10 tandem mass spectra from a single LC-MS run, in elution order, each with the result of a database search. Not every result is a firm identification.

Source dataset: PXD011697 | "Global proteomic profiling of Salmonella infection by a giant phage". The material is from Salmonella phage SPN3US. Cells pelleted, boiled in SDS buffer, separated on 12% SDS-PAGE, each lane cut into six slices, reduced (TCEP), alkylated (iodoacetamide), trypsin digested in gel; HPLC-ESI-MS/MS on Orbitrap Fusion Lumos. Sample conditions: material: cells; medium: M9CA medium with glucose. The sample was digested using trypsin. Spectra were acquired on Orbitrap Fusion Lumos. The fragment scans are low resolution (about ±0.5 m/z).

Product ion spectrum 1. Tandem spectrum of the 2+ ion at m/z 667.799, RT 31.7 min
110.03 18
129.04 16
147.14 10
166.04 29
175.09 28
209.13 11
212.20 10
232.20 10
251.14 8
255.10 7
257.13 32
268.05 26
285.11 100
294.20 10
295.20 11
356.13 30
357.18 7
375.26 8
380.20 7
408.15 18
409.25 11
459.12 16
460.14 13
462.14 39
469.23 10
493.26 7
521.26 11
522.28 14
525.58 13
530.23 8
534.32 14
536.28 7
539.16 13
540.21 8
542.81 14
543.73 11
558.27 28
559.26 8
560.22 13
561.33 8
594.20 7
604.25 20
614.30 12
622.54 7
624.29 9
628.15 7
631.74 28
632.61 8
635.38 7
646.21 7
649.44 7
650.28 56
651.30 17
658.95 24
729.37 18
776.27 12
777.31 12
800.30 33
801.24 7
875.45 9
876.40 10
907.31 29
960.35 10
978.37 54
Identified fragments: -
Potential peptides: no confident match

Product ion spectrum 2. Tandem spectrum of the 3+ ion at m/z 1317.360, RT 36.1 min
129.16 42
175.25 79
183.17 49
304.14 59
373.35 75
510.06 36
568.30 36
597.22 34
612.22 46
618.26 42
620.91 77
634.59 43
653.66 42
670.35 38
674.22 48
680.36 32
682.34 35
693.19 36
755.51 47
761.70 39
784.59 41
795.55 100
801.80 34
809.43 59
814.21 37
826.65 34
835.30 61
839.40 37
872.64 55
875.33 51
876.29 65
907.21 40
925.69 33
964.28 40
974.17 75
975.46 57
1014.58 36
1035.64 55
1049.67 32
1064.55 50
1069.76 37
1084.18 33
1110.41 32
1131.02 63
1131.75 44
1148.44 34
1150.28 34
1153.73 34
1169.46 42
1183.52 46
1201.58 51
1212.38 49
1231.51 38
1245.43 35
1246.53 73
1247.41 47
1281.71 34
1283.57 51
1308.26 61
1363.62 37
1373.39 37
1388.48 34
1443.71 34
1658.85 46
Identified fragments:
y1	175.25
b17^2+	975.46
b2	183.17
b22^2+	1231.51
b9	1014.58
b25^3+	925.69
b20^2+	1110.41
y28^3+ or b28^3+	1049.67
Potential peptides: {"(-17.03)-QAVKHEQLPQVAWLAEHLASQLEAISRETAAWSLR": 0.40, "another sequence or form": 0.60}

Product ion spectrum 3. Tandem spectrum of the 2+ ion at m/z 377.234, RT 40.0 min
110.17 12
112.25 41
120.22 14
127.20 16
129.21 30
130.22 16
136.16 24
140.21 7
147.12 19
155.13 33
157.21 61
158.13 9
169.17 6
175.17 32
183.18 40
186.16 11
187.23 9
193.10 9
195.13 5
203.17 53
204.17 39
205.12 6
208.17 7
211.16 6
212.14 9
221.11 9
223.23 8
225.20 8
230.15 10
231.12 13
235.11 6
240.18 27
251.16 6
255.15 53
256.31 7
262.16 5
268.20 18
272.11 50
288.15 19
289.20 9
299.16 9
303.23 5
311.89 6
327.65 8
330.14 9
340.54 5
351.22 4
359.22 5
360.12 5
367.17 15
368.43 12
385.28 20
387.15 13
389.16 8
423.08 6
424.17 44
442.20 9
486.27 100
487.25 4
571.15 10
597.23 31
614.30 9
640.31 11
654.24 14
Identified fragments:
y1-18	157.21
b1	112.25
b2	183.18
a2	155.13
y1	175.17
b3	240.18
y2	288.15
precursor-18^2+	368.43
a3	212.14
b3-17	223.23
Potential peptides: {"(-17.03)-QAGLLIR": 0.25, "VLVHTGK": 0.20, "PASPLLR": 0.10, "another sequence or form": 0.45}

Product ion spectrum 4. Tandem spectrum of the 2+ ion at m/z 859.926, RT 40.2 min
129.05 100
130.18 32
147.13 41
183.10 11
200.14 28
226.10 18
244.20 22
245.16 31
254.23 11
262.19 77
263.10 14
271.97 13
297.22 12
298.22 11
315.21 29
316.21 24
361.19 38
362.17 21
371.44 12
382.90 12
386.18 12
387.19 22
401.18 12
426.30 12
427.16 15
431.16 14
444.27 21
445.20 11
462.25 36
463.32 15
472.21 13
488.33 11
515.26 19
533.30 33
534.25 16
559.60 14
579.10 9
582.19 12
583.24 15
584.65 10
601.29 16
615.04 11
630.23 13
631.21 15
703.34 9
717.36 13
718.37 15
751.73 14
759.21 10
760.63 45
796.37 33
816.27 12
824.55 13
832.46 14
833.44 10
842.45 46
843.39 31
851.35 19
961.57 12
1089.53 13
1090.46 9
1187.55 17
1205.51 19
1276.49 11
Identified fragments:
y1-18	129.05
y1	147.13
y3-18	315.21
y2-18	200.14
y8^2+	444.27
b7	832.46
b5	630.23
y10	1089.53
b6	717.36
y7	816.27
y6	703.34
y10 13C	1090.46
Potential peptides: {"M(+15.99)TYAFSDALRITDAK": 0.45, "AGNDHEKEYLVTVDK selected as M+1": 0.30, "another sequence or form": 0.25}

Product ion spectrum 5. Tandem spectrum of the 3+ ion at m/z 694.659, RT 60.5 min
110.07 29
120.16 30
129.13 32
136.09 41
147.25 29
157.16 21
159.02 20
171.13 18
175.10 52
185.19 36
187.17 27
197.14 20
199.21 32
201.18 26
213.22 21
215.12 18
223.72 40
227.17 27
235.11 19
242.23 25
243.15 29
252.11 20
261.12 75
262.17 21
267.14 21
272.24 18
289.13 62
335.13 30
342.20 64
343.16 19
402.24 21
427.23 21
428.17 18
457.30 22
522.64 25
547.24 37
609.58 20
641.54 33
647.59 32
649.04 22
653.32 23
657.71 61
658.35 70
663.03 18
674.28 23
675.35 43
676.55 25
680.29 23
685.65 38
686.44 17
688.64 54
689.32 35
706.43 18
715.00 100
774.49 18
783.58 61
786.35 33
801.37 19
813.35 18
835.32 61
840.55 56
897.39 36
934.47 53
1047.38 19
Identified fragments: -
Potential peptides: no peptide assigned

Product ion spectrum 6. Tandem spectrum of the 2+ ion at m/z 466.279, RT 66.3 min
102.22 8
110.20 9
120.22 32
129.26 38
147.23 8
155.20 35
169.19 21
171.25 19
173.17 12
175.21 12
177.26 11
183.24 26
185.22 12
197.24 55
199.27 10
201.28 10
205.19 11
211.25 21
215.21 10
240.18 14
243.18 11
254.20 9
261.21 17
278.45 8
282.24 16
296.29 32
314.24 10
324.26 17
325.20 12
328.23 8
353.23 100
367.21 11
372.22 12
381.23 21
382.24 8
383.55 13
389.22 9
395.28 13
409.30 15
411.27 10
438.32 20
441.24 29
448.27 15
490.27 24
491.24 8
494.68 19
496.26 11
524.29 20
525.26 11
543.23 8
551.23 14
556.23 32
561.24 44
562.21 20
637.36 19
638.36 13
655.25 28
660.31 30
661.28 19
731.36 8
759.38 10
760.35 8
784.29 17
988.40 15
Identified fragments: -
Potential peptides: no reliable match

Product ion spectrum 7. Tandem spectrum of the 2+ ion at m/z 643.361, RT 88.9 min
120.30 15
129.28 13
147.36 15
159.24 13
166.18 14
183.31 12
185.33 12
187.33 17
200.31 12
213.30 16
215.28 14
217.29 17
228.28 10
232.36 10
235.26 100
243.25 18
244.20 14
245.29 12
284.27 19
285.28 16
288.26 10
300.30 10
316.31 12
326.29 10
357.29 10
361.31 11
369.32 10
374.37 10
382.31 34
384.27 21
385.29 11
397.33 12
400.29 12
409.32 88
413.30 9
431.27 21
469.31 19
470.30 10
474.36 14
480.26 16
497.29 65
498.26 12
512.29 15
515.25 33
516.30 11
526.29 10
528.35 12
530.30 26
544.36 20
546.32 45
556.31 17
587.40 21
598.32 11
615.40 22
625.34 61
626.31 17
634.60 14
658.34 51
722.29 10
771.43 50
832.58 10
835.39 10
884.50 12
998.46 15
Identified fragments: -
Potential peptides: not identified

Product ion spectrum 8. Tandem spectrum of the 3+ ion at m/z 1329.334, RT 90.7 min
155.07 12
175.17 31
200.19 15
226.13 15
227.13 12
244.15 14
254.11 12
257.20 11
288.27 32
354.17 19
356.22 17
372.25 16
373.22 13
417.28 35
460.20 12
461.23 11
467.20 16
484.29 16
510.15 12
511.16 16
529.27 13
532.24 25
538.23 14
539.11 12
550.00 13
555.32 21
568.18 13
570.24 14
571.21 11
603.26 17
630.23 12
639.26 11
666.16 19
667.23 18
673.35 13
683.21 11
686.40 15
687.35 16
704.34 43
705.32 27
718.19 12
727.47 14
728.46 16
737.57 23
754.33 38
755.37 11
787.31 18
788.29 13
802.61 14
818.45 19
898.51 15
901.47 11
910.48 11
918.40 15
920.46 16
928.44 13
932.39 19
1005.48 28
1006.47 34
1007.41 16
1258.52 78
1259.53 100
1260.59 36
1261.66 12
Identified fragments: -
Potential peptides: not identified

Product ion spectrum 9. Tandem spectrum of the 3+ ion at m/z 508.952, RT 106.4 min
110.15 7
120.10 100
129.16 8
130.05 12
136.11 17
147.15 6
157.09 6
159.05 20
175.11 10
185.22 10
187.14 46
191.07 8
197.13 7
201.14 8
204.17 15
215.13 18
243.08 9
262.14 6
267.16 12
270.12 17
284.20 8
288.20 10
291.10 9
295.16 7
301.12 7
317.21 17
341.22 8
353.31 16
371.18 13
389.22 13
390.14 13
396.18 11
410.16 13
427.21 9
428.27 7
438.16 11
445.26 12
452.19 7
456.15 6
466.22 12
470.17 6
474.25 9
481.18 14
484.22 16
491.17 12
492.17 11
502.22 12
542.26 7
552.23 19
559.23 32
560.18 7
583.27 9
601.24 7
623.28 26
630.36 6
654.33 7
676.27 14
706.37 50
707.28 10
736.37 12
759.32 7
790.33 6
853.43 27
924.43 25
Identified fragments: -
Potential peptides: unknown

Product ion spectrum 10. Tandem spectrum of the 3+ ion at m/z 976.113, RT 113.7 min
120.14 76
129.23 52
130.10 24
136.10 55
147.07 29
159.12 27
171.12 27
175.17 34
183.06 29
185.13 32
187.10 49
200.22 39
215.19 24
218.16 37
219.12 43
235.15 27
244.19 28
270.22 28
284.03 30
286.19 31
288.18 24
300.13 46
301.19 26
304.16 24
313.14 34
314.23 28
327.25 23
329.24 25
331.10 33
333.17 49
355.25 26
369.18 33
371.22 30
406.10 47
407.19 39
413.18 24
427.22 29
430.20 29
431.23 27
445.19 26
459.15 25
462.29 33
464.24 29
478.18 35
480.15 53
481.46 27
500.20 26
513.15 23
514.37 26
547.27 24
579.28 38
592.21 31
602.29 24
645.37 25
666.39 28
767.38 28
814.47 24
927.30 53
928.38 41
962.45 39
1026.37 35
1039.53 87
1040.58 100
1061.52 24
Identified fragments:
imm. F	120.14
imm. Y	136.10
y4	480.15
y8	927.30
y3	333.17
y5	579.28
y2	218.16
y9	1026.37
y8^2+ or a5	464.24
y1	147.07
y6	666.39
y7	767.38
a3	244.19
b2	159.12
b4	329.24
Potential peptides: {"GTLGYTEDDVVSTDFNGEVC(+57.02)TSVFDAK": 0.90}